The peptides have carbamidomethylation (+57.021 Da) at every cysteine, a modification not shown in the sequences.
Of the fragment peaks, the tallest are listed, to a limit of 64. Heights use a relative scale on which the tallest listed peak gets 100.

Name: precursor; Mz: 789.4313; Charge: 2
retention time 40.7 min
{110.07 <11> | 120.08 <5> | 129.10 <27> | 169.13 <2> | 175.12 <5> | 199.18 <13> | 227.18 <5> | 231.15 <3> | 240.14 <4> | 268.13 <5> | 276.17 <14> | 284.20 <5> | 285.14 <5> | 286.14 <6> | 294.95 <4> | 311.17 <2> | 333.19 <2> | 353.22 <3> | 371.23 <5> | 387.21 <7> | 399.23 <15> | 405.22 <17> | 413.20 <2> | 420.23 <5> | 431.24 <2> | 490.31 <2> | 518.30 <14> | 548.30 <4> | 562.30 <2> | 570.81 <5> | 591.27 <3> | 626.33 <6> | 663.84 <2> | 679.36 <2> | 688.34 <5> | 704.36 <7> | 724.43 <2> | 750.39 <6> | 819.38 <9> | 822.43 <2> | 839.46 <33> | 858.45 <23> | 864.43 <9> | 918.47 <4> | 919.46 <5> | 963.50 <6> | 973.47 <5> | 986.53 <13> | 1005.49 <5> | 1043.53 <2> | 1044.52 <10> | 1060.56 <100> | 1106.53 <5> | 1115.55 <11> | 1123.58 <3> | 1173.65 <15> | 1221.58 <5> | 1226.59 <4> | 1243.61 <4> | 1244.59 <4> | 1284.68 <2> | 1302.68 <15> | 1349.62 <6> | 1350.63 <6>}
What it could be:
- FKELPVNAQNYVR, probability 0.99
Elemental formula: C72H112N20O20; Monoisotopic mass: 1576.8362 Da; Species: Homo sapiens; Neutral mass: 1576.848 Da; Residues whose order the peaks leave open: F1-K2, Q9-V12
What each peak is: y1 175.12; y5 679.36; y6 750.39; y7 864.43; y8 963.50; y9 1060.56; y10 1173.65; y11 1302.68; b2 276.17; b3 405.22; b4 518.30; y9-NH3 1043.53; y11-H2O 1284.68; b3-H2O 387.21; b10-H2O 1123.58; b10-H2O²⁺ 562.30; a4 490.31; int. PVN 311.17; int. KEL-H2O 353.22; int. KEL 371.23; Imm-F 120.08

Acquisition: Material from Homo sapiens was analysed. Fragmented using HCD.